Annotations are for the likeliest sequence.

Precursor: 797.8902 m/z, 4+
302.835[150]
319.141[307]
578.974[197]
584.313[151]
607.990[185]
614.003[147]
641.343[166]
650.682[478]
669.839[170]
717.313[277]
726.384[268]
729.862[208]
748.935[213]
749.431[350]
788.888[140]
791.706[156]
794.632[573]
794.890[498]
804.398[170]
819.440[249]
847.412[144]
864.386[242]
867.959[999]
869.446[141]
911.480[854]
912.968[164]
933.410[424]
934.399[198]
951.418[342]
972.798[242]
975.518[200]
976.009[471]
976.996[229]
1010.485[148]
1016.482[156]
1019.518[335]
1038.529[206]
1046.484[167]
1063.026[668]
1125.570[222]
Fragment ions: 669.839 is y11(2+), 726.384 is y12(2+), 819.440 is y14(2+), 867.959 is y15(2+), 578.974 is y15(3+), 911.480 is y16(2+), 607.990 is y16(3+), 976.009 is y17(2+), 1019.518 is y18(2+), 1063.026 is y19(2+), 717.313 is b6, 864.386 is b7, 951.418 is b8, 933.410 is b8-H2O, 1046.484 is b9-H2O
Rank 1: TYHSDIFSISSESPSVISSESDFRQVRK
Est. probability: 0.90
Molecular formula: C138H214N38O49
Theoretical neutral mass: 3187.5422 Da
Backbone bonds with an ion: 11 of 27
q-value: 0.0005
Source protein: Tyrosine-protein phosphatase non-receptor type 13 (Ptpn13, Q64512)
Precursor neutral mass: 3187.532 Da
Residues whose order the peaks leave open: T1-I6, S15-V16, S18-K28

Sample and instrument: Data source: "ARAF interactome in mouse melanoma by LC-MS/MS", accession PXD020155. Species: Mus musculus. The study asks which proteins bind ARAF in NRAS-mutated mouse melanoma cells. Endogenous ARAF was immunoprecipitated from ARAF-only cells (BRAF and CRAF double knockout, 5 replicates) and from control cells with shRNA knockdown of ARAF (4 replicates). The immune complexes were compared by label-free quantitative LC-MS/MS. Experimental condition: strain: NRAS-mutated mouse melanoma cells; material: cultured melanoma cells; medium: HAM F-12 with 10% fetal bovine serum; extract: anti-ARAF immunoprecipitation, on-bead tryptic digest. The digesting enzyme was trypsin. Measured on Q Exactive HF-X (HCD).